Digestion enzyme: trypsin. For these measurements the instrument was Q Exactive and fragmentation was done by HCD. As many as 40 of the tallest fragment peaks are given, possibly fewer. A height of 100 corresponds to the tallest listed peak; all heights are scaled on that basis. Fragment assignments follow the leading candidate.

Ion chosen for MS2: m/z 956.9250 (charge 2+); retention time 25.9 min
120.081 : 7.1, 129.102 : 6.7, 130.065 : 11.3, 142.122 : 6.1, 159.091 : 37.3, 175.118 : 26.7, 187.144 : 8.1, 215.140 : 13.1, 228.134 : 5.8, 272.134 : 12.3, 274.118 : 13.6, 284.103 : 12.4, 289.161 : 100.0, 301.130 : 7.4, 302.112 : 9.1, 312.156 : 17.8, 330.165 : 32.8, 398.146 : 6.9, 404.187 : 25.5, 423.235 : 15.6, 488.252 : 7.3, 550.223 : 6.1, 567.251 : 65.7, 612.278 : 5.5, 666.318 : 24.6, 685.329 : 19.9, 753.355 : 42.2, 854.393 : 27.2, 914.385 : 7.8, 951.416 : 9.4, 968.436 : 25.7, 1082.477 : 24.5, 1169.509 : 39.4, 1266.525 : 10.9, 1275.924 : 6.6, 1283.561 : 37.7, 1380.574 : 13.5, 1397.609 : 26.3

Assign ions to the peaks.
{"y1+": 175.118, "y2+": 289.161, "y3+": 404.187, "y4+": 567.251, "y5+": 666.318, "y6+": 753.355, "y7+": 854.393, "y8+": 968.436, "y9+": 1082.477, "y10+": 1169.509, "y11+": 1283.561, "y12+": 1397.609, "b2+": 215.140, "b3+": 330.165, "y2-NH3+": 272.134, "y4-NH3+": 550.223, "y8-NH3+": 951.416, "y11-NH3+": 1266.525, "y12-NH3+": 1380.574, "b3-H2O+": 312.156, "b5-H2O+": 612.278, "a2+": 187.144, "int(DW-CO)": 274.118, "int(WN)": 301.130, "int(DW)": 302.112, "immonium W": 159.091}

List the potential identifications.
ITDWNNSNNTSVYDNR
Confidence in the match: near certain

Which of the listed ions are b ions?
b2 and b3.

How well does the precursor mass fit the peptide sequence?
The expected m/z is 956.9246, making the error +0.4 ppm.